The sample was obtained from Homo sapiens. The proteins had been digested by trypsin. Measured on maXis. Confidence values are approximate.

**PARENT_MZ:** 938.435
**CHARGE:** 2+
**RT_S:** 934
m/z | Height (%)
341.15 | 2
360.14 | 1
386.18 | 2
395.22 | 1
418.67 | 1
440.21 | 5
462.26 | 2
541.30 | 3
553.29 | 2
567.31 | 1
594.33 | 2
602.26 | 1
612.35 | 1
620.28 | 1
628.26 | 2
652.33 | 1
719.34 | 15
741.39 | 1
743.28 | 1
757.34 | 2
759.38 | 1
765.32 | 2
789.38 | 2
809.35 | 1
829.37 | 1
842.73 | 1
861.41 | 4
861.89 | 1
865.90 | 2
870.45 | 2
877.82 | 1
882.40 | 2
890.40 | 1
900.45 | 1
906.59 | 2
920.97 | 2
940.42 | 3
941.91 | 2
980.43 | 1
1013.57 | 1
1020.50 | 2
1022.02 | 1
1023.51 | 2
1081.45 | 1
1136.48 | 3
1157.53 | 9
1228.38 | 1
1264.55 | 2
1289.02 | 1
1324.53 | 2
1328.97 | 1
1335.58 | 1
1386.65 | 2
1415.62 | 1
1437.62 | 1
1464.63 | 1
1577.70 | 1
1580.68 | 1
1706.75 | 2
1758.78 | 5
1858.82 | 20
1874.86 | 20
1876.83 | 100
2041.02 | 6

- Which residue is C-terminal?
  V (valine).

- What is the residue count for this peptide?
  Length: 16 residues.

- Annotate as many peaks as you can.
  395.22 is b4-NH3 | 462.26 is y4 | 541.30 is b5 | 594.33 is b6-H2O | 612.35 is b6 | 719.34 is y6 | 829.37 is b14 2+ | 1136.48 is y9 | 1157.53 is b10 | 1264.55 is y10 | 1335.58 is y11 | 1464.63 is y12 | 1577.70 is y13 | 1758.78 is b15

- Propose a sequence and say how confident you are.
  VAQLEAQC(+57.02)QEPC(+57.02)KDTV, probability 0.99

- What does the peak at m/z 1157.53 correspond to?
  m/z 1157.53 is b10: the first 10 residues (VAQLEAQCQE), charge 1+.